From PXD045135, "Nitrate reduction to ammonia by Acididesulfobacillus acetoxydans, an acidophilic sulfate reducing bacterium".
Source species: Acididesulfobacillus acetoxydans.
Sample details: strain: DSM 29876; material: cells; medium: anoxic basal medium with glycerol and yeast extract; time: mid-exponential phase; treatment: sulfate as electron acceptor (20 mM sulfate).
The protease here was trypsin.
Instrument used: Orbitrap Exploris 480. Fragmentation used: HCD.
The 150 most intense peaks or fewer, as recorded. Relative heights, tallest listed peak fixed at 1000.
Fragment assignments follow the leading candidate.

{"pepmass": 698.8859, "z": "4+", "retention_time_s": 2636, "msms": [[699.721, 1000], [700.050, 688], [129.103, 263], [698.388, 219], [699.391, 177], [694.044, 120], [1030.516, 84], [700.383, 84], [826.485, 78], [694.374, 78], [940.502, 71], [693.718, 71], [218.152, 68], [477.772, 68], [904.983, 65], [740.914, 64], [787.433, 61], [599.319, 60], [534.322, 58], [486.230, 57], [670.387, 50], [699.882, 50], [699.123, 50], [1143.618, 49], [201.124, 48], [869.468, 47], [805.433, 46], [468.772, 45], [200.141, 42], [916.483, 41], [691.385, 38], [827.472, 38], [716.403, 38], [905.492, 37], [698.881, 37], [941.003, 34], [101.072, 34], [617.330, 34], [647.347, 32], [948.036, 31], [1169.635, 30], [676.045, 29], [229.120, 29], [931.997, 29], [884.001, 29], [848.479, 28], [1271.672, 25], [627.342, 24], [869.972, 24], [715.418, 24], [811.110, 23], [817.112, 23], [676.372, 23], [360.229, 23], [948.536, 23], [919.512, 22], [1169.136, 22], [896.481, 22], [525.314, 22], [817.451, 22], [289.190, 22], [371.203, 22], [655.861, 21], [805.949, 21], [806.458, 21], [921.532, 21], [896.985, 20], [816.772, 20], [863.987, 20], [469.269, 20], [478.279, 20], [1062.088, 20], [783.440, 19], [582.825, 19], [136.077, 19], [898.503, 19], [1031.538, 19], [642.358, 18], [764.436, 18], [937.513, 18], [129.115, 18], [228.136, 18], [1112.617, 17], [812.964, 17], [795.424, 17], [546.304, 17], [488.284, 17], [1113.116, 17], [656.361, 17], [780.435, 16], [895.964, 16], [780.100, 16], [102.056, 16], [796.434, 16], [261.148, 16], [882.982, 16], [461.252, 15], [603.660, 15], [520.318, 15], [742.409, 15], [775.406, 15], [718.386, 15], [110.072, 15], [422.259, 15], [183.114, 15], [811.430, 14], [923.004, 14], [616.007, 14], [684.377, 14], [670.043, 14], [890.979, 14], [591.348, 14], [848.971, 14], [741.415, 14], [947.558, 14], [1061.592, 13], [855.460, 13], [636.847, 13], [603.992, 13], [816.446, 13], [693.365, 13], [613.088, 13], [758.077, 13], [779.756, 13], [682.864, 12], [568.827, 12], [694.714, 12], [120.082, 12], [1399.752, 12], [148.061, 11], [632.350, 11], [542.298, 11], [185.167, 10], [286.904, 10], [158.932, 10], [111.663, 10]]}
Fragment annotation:
101.07 immonium Q
102.06 a1
120.08 immonium F
129.12 immonium R
136.08 immonium Y
201.12 a2
229.12 b2
360.23 y3
546.30 y5
693.37 y6
698.88 p(4+)
779.76 y21(3+)
848.48 y15(2+)
855.46 b15(2+)
884.00 b16(2+)
1061.59 y19(2+)
1062.09 y19(2+) iso1
1143.62 b21-18(2+)
1169.14 y21(2+)
1169.64 y21(2+) iso1
Sequences that fit:
- EVVQNTDLVVLRELTGGLYFGEKGR | 90%
Formula: C124H202N34O39
Theoretical neutral mass: 2791.4868 Da
Error: +9.9 ppm
Matched intensity: 8%
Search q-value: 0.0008
Observed mass: 2791.514 Da
Likely also present: RVDDLVKQLNEAVEQAAKA, 3+, precursor 699.72. Ions: y2 218.15, y3 289.19, b3 371.20, b4 486.23, y5 488.28, b5 599.32, y6 617.33, b6 698.39, y8 787.43, b7 826.49, y9 916.48, y10 1030.52, y12 1271.67, y13 1399.75